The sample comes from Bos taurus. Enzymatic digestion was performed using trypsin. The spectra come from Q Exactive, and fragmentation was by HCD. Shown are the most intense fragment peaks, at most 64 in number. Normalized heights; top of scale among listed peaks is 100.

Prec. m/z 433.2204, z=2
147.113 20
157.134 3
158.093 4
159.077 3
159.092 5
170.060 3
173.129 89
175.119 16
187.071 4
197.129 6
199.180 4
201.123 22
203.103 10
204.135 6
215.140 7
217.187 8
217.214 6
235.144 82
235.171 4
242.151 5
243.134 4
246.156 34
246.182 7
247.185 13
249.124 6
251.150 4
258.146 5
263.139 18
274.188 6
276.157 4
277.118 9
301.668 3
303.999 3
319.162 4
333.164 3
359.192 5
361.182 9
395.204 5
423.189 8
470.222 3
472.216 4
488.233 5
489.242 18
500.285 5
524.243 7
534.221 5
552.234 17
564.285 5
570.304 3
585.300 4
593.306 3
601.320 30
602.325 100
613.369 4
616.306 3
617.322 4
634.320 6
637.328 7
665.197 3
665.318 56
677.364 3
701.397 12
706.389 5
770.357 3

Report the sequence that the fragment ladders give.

For precursor m/z 433.2204 and charge 2+: neutral mass 864.426 Da.

With water plus a proton (19.018) as the starting point, the y ladder from the C-terminus reads:
y1 147.113: +128.095 = K
y2 276.157: +129.044 = E
y3 423.189: +147.032 = M(+15.99)
y4 552.234: +129.045 = E
y5 665.318: +113.084 = L/I
Between the last y ion and the whole peptide (MH+): 200.12 = perhaps L/I + S, or T + V (order unknown)

From these steps alone: (200.12 Da)LEM[Oxidation]EK. Mass does not tell L from I, so L stands for either.

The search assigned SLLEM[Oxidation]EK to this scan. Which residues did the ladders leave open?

The gap of 200.12 is SL, calculated 200.116.
Whole peptide: calculated 864.426 Da, measured 864.426.

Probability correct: 98%
Annotation:
173.13  a2
665.32  y5
601.32  y5-CH4SO
201.12  b2
147.11  y1
552.23  y4
423.19  y3
488.23  y4-CH4SO
258.15  y2-H2O
534.22  y4-H2O
359.19  y3-CH4SO
276.16  y2
333.16  y5^2